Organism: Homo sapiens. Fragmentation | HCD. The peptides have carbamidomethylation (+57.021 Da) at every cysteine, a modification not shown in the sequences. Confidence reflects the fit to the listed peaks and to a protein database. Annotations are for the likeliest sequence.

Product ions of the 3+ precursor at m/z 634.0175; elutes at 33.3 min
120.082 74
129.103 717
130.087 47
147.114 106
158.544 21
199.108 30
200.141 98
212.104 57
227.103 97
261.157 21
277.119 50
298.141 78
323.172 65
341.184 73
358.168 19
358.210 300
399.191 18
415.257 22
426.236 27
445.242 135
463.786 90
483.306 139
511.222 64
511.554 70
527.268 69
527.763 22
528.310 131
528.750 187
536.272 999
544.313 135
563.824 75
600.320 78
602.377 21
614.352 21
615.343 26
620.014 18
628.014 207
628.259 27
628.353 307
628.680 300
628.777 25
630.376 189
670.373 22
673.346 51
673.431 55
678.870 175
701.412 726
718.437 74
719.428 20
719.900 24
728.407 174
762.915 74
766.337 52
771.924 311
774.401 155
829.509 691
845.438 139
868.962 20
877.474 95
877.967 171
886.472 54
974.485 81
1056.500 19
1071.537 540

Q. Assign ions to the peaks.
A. y10++ = 536.27; b6 = 701.41; y1-H2O = 129.10; b7 = 829.51; y10 = 1071.54; b14++ = 771.92; parent-H2O+++ 13C = 628.35; y3 = 358.21; parent-H2O+++ = 628.01; b5 = 630.38; b12++ = 678.87; b13++ = 728.41; y7 = 774.40; b4 = 483.31; y8 = 845.44; y5 = 544.31; y4 = 445.24; b9++ = 528.31; y1 = 147.11; internal-AK = 200.14; internal-PE = 227.10; b16++ = 877.47; b8++ = 463.79; y9 = 974.49; y11++ = 600.32; internal-PEA = 298.14; b10++ = 563.82; b14-H2O++ = 762.92; immonium F = 120.08; y3-NH3 = 341.18; y10-H2O++ = 527.27; internal-PN = 212.10; y1-NH3 = 130.09; internal-PE-CO = 199.11; internal-AKPE = 426.24; b7++ = 415.26; y10-NH3++ = 527.76; b11++ = 614.35; a5 = 602.38; y2 = 261.16; b16-NH3++ = 868.96; internal-PEAT = 399.19

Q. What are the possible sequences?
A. RLNVFAKPEATEVSPNK
Assignment confidence: near certain, 99%
Alternatives: none in contention

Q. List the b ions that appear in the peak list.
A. b4, b5, b6, b7, b8, b9, b10, b11, b12, b13, b14 and b16.